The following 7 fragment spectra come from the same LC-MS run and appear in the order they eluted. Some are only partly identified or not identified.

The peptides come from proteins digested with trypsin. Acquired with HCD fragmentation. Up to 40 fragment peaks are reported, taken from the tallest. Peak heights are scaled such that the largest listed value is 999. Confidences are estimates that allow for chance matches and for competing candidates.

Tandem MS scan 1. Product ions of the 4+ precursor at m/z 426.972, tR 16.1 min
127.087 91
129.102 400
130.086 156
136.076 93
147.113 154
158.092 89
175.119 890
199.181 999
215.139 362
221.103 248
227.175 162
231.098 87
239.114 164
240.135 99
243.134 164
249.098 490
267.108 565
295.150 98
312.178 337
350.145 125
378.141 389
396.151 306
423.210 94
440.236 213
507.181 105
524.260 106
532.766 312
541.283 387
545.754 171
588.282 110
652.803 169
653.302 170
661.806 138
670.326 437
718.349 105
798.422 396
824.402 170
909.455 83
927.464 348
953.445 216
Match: no confident match

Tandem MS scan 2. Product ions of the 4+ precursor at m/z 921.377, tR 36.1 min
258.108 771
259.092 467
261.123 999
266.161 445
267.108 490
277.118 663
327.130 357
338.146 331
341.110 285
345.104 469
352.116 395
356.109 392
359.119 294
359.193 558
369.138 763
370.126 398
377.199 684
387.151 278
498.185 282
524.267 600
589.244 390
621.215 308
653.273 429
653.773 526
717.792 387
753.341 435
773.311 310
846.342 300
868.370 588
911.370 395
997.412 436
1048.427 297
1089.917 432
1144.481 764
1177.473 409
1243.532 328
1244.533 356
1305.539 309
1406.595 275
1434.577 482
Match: HKEHEEEEEQEQEEDENPYVFEDNDFETK via the M+1 peak - probable
Order not shown by the fragments: H1-K2, E3-E8, Q12-E13, E14-N17, N24-D25, E27-K29
Fragment annotation:
- y3, 377.20
- y4, 524.27
- y6, 753.34
- y7, 868.37
- y8, 997.41
- y9, 1144.48
- y10, 1243.53
- y11, 1406.60
- b2, 266.16
- b8, 1048.43
- b9, 1177.47
- b9^2, 589.24
- b10, 1305.54
- b10^2, 653.27
- b11, 1434.58
- b11^2, 717.79
- b13^2, 846.34
- b17^2, 1089.92
- y3-H2O, 359.19
- b6-NH3, 773.31
- internal-EQ, 258.11
- internal-EE, 259.09
- internal-PY, 261.12
- internal-EH, 267.11
- internal-FE, 277.12
- internal-DEN-H2O, 341.11
- internal-DND, 345.10
- internal-DEN, 359.12
- internal-EEQ-H2O, 369.14
- internal-EEQ, 387.15
- b10^2 13C, 653.77
- y10 13C, 1244.53

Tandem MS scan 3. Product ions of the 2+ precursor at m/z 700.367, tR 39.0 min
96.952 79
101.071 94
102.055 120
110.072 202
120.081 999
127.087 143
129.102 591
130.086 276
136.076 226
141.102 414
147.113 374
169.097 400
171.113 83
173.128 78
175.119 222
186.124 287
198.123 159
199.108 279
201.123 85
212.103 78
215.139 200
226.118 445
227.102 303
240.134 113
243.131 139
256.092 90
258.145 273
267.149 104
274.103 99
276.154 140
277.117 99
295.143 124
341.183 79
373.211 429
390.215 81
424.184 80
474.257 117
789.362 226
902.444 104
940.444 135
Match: [Carbamidomethyl]-FGKFFEITPEK - possible or FGK[Carbamidomethyl]FFEITPEK - unlikely
The site of the modification is ambiguous.
Fragment annotation under the best match:
- y1, 147.11
- y2, 276.15
- y3, 373.21
- y4, 474.26
- b3, 390.22
- y1-H2O, 129.10
- y1-NH3, 130.09
- y2-H2O, 258.15
- immonium E, 102.06
- immonium F, 120.08

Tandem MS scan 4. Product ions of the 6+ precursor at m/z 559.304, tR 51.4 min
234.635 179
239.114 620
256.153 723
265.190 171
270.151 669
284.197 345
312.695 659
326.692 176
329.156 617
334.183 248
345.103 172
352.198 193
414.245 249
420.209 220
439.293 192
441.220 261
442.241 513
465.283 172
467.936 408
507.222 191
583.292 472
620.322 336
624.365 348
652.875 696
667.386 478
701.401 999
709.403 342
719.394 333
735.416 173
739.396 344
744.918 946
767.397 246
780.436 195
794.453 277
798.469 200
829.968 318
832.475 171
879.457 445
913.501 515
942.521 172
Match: unassigned

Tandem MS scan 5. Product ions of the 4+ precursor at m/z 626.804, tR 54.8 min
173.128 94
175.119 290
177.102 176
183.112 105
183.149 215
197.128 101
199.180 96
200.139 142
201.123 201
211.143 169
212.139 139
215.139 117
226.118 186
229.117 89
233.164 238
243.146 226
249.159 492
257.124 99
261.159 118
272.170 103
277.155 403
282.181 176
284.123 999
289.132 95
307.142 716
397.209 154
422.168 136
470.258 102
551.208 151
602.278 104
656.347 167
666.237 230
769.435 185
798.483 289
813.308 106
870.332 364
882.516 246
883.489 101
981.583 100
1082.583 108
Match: AK[Carbamyl]TADAKDPLAIPADLGFDEDC[Carbamidomethyl]K - unlikely or AKTADAK[Carbamyl]DPLAIPADLGFDEDC[Carbamidomethyl]K - unlikely
The site of the modification is ambiguous.
Fragment annotation under the best match:
- y2, 307.14
- y3, 422.17
- y4, 551.21
- y5, 666.24
- y6, 813.31
- y7, 870.33
- b2, 243.15
- y2-H2O, 289.13
- b2-NH3, 226.12
- b5-NH3^2, 257.12
- internal-PLA, 282.18
- internal-PAD, 284.12
- internal-DPLA, 397.21

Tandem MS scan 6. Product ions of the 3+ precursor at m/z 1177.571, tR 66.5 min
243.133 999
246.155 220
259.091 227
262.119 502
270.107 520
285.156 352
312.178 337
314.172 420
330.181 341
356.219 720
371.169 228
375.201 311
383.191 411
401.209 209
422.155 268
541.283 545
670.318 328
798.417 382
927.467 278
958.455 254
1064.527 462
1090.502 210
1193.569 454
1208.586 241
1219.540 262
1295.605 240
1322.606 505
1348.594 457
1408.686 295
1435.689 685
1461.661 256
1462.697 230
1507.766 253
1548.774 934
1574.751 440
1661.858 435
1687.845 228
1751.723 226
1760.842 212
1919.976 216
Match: NILEAAFN[Deamidated]TDYEEIEKVLLEEHEKETQHR via the M+2 peak - possible or N[Deamidated]ILEAAFNTDYEEIEKVLLEEHEKETQHR via the M+2 peak - possible
Fragment annotation under the best match:
- y2, 312.18
- y4, 541.28
- y5, 670.32
- y6, 798.42
- y7, 927.47
- y8, 1064.53
- y9, 1193.57
- y10, 1322.61
- y11, 1435.69
- y12, 1548.77
- b10, 1090.50
- b9-NH3, 958.46
- internal-LEA, 314.17
- internal-ILE, 356.22
- internal-YEE, 422.16

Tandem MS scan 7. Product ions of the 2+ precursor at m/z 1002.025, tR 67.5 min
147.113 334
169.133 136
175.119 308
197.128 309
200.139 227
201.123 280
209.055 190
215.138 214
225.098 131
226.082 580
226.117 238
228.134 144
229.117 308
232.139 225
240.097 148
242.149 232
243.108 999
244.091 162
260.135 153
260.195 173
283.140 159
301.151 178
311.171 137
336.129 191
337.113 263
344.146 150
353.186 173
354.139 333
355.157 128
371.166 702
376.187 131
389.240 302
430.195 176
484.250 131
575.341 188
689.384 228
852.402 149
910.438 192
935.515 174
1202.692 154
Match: no reliable match